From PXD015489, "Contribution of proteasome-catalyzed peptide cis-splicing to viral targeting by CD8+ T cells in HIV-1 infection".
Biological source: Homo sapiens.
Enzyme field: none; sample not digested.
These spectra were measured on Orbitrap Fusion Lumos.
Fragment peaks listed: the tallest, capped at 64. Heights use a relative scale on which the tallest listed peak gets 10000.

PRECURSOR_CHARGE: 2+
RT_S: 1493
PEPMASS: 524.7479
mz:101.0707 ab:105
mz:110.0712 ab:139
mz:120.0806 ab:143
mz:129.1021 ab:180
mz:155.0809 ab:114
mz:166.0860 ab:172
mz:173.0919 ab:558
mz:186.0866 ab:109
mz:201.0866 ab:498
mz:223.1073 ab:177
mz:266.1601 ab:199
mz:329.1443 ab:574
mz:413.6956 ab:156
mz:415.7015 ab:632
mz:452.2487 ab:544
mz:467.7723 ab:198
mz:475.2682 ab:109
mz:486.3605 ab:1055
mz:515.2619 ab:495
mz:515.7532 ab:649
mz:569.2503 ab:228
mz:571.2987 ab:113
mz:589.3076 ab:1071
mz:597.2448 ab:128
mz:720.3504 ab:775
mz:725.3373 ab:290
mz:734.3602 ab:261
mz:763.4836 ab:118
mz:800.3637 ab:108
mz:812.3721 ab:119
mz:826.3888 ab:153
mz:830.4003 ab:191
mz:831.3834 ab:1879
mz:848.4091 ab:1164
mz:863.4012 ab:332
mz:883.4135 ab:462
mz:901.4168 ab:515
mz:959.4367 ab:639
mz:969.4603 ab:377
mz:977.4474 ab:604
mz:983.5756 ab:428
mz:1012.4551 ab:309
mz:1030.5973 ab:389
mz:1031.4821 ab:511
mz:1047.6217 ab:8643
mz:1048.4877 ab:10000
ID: AEQMHKTGF
Posterior probability: 0.99
Modifications: none; Elemental formula: C45H69N13O14S; Calculated monoisotopic mass: 1047.4808 Da; Intensity explained: 58%; From protein: Mediator of RNA polymerase II transcription subunit 24 (MED24, O75448); Taxon: Homo sapiens
What each peak is: 101.07 (imm. Q), 110.07 (imm. H), 120.08 (imm. F), 166.09 (y1), 173.09 (a2), 201.09 (b2), 223.11 (y2), 329.14 (b3), 413.70 (b7 2+), 415.70 (y7-H2O 2+), 452.25 (y4), 569.25 (a5), 571.30 (y5-H2O), 589.31 (y5), 597.24 (b5), 720.35 (y6), 725.34 (b6), 826.39 (b7), 830.40 (y7-H2O), 831.38 (y7-NH3), 848.41 (y7), 883.41 (b8), 959.44 (y8-H2O), 977.45 (y8), 1048.49 (parent)